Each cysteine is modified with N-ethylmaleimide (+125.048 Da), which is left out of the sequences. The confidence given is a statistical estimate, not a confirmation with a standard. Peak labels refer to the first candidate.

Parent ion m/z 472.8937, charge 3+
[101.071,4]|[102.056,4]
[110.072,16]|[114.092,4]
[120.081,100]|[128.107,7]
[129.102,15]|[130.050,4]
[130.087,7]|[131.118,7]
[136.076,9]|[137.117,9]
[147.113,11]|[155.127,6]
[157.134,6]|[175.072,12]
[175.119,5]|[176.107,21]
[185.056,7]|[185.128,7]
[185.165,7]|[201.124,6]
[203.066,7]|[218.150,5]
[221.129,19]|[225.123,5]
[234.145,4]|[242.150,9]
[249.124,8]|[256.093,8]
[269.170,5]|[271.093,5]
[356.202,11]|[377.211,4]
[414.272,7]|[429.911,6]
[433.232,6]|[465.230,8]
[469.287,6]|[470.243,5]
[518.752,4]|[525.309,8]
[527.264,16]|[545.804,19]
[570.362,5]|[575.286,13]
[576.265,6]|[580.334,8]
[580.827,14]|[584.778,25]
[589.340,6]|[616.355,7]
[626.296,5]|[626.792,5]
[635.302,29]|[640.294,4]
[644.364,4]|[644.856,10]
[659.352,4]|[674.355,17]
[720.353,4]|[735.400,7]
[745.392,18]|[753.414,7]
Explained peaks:
- 155.127: y1
- 269.170: y3
- 356.202: y4
- 469.287: y5
- 616.355: y6
- 753.414: y7
- 377.211: y7²⁺
- 470.243: y9²⁺
- 527.264: y10²⁺
- 584.778: y11²⁺
- 635.302: y12²⁺
- 249.124: b2
- 137.117: y1-H2O
- 735.400: y7-H2O
- 518.752: y10-NH3²⁺
- 576.265: y11-NH3²⁺
- 626.296: y12-H2O²⁺
- 626.792: y12-NH3²⁺
- 221.129: a2
- 201.124: int IS
- 102.056: E immonium
- 110.072: H immonium
- 120.081: F immonium
Best candidate: FTDNGEHFISGGK(+8) (confidence 99%)
Monoisotopic mass: 1415.6561 Da
Intensity explained: 48%
Stretches of unproven order: G5-E6

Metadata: The sample was sourced from Drosophila melanogaster. The sample: strain: S2R+; material: cells; silac mix: Hakai knockdown (heavy) vs lacZ control knockdown (light), forward. The peptides result from digestion with trypsin. Instrument and fragmentation method: Q Exactive Plus, HCD.